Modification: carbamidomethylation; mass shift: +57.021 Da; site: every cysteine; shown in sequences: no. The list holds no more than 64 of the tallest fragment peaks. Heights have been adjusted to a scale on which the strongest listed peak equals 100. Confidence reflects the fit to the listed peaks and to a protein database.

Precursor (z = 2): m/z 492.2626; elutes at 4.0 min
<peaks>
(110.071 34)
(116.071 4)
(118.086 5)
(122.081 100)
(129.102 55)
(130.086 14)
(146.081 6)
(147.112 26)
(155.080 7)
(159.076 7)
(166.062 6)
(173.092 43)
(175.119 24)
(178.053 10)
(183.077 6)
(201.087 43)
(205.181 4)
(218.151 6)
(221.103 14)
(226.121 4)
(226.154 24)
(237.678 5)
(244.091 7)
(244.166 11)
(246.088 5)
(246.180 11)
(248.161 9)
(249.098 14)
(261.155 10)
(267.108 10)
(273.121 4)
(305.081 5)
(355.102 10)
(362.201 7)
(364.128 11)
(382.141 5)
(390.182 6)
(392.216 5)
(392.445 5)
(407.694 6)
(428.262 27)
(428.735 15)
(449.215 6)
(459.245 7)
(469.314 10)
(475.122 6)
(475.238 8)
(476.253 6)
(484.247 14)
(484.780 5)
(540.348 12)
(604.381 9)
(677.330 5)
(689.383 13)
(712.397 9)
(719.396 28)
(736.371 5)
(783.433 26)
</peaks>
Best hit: AEAGDAPKPK (almost certain, 99%)
Calculated monoisotopic mass: 982.5084 Da
Error: +2.3 ppm
Intensity explained: 36%
Bond coverage: 6 of 9
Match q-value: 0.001
Measured neutral mass: 982.511 Da
Order taken from the database: A1-E2, G4-D5, P7-K8
Labelled peaks:
147.11 y1 +K
244.17 y2 +P
469.31 y4 +PK
540.35 y5 +A
712.40 y7 +GD
783.43 y8 +A
392.22 y8++
201.09 b2 +AE
129.10 y1-H2O
130.09 y1-NH3
226.15 y2-H2O
183.08 b2-H2O
173.09 a2
244.09 int. AGD

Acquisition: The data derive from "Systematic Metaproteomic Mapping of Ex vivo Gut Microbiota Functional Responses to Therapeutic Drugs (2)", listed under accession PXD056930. Experimental condition: organism: human gut metagenome; material: feces (ex vivo cultured gut microbiota). The protein sample was treated with trypsin for digestion. Instrument: Orbitrap Exploris 480, HCD.